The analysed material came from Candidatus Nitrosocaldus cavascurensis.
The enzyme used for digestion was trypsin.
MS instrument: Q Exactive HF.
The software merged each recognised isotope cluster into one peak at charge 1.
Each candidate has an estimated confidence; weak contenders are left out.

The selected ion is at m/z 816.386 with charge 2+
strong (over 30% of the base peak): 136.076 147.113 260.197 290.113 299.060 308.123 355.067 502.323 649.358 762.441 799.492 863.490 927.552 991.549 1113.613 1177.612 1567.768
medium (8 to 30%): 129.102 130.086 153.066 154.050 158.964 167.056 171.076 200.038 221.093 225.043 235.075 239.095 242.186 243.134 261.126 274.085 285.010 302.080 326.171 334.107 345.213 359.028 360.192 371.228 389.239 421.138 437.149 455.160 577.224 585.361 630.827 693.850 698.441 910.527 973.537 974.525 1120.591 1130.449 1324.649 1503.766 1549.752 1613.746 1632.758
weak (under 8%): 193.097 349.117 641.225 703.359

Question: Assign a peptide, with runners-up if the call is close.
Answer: YGSM[Oxidation]GEQTLM[Oxidation]LELK [secure]

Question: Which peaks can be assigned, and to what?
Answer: 1177.612 [y10]; 863.490 [y7]; 260.197 [y2]; 1113.613 [y10-64]; 991.549 [y8]; 649.358 [y5]; 136.076 [Imm-Y]; 502.323 [y4]; 147.113 [y1]; 762.441 [y6]; 308.123 [b3]; 927.552 [y8-64]; 290.113 [b3-18]; 799.492 [y7-64]; 221.093 [b2]; 129.102 [y1-18]; 585.361 [y5-64]; 371.228 [y3-18]; 389.239 [y3]; 974.525 [y8-17]; 437.149 [b4-18]; 1120.591 [y9]; 235.075 [SM[Oxidation] internal]; 130.086 [y1-17]; 1130.449 [b10]; 577.224 [b6-64]; 1324.649 [y11]; 455.160 [b4]; 242.186 [y2-18]; 421.138 [SM[Oxidation]GE internal]; 243.134 [LE internal]; 698.441 [y6-64]; 334.107 [M[Oxidation]GE internal]; 973.537 [y8-18]; 261.126 [LM[Oxidation] internal]; 641.225 [b6]; 349.117 [GSM[Oxidation]G internal]; 193.097 [a2]